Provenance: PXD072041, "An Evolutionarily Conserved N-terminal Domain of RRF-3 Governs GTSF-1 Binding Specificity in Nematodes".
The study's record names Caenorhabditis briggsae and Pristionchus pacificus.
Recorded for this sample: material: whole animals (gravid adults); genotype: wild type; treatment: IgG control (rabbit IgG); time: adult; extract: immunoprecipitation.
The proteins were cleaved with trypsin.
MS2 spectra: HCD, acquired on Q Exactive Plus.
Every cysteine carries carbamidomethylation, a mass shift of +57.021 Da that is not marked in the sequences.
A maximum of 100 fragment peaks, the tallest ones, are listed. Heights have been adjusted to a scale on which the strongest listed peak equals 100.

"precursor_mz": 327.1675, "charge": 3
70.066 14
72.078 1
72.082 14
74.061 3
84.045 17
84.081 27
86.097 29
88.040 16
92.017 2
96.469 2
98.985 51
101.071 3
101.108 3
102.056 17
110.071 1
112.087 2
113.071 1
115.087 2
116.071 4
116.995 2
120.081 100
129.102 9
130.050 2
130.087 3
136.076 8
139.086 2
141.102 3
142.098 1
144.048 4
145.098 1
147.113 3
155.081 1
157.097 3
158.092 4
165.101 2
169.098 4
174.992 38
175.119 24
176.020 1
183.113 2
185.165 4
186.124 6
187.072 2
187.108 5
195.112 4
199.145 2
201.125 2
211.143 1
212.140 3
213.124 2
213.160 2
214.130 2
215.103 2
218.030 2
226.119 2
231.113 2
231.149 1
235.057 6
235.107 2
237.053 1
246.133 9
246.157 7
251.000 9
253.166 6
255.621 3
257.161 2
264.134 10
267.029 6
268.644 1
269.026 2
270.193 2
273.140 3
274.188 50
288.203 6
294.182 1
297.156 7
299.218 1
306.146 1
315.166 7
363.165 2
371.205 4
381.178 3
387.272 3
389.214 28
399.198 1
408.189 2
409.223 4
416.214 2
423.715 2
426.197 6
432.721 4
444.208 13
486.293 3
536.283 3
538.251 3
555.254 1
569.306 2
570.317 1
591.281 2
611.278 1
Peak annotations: imm. V at 72.08, imm. E-H2O at 84.05, imm. K-NH3 at 84.08, imm. D at 88.04, a1 at 101.11, imm. E at 102.06, imm. R-NH3 at 112.09, imm. F at 120.08, y1-NH3 at 158.09, b2-NH3 at 169.10, y1 at 175.12, b2 at 186.12, y3++ at 195.11, y2-NH3 at 257.16, y4++ at 268.64, y2 at 274.19, b3-H2O at 297.16, b3 at 315.17, y3-H2O at 371.21, y3 at 389.21, a4 at 416.21, y7++ at 426.20, b4 at 444.21, y4 at 536.28, b5 at 591.28
ID: KGEEFDVR - very strong
Formula: C42H66N12O15
Calculated mass: 978.4771 Da
Error: +3.7 ppm
Intensity explained: 51%
Bond coverage: 7 of 7
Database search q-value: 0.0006
Protein's organism: Pristionchus pacificus
Neutral mass: 978.481 Da
Residues whose order the peaks leave open: none